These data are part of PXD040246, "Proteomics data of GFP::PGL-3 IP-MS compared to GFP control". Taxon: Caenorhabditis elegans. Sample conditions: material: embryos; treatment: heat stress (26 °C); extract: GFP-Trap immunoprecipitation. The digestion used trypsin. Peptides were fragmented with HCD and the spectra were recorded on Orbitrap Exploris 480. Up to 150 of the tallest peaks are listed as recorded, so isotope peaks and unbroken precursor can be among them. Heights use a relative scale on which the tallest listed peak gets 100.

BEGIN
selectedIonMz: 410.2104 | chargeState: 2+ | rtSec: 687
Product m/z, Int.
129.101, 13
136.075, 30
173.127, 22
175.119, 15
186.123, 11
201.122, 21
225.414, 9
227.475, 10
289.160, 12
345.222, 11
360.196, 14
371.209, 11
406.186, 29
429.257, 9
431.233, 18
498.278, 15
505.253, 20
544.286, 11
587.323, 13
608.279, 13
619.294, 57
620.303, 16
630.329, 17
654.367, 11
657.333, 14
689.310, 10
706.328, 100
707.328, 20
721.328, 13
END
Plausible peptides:
1. LSNVC(cam)AR 0.98
PTMs: carbamidomethylation on C5 | Formula: C32H58N12O11S | Monoisotopic mass: 818.4069 Da | Precursor mass error: -0.8 ppm | Matched intensity: 55% | Protein's organism: Caenorhabditis elegans | Observed mass: 818.406 Da
Peak identities:
- 175.119: y1 +R
- 406.186: y3 +C(cam)A
- 505.253: y4 +V
- 619.294: y5 +N
- 706.328: y6 +S
- 201.122: b2 +LS
- 689.310: y6-NH3
- 173.127: a2
- 620.303: y5 M+1
- 707.328: y6 M+1